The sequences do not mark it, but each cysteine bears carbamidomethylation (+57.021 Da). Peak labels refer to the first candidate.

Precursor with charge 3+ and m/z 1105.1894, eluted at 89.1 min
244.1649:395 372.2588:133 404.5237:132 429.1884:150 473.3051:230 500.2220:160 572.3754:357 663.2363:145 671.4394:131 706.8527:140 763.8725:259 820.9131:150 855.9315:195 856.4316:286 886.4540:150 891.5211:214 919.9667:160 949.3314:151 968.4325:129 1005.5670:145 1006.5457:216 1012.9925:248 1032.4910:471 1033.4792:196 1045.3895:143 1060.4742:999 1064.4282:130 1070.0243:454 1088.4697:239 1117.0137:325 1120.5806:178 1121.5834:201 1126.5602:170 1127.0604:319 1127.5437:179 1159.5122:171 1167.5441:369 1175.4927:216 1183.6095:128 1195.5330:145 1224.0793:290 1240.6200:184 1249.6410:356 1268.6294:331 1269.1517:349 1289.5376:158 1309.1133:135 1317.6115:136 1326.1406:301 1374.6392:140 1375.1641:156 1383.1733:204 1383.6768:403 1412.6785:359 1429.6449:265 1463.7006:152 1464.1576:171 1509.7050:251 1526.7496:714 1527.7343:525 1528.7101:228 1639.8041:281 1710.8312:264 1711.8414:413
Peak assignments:
  244.16 y2 +PK
  372.26 y3 +K
  473.31 y4 +T
  572.38 y5 +V
  671.44 y6 +V
  891.52 y8 +GY
  1005.57 y9 +N
  1120.58 y10 +D
  1249.64 y11 +E
  1412.68 y12 +Y
  706.85 y12++
  1526.75 y13 +N
  763.87 y13++
  1639.80 y14 +L
  1710.83 y15 +A
  855.93 y15++
  919.97 y16++ +Q
  1012.99 y17++ +W
  1070.02 y18++ +N
  1126.56 y19++ +I
  1268.63 y22++ +GNL
  1326.14 y23++ +N[Deamidated]
  1383.17 y24++ +N
  663.24 b6
  949.33 b9 +N[Deamidated]GN
  1175.49 b11 +LI
  1289.54 b12 +N
  1509.71 y13-NH3
  1317.61 y23-NH3++
  1374.64 y24-NH3++
  1045.39 b10-NH3
  429.19 internal NWQ
  500.22 internal NWQA
  856.43 y15++ iso1
  1121.58 y10 iso1
  1127.06 y19++ iso1
  1383.68 y24++ iso1
  1711.84 y15 iso1
Best candidate: VSDSCNN[Deamidated]GNLINWQALNYEDNGYVVTKPK
Certainty: very likely
Other possibilities: VSDSCNNGN[Deamidated]LINWQALNYEDNGYVVTKPK (long shot)
Modifications: deamidation on N7
Theoretical neutral mass: 3312.5357 Da
Precursor error: +3.2 ppm
Explained intensity: 59%
Protein match: Pentraxin family member (Mptx1, A0A0R4J077)
Precursor neutral mass: 3312.546 Da

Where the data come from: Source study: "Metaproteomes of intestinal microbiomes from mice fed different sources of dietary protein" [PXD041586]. The sample: strain: C57BL/6J; material: feces; treatment: 20% casein protein diet. Cleavage enzyme: trypsin. Acquisition: HCD on Q Exactive HF.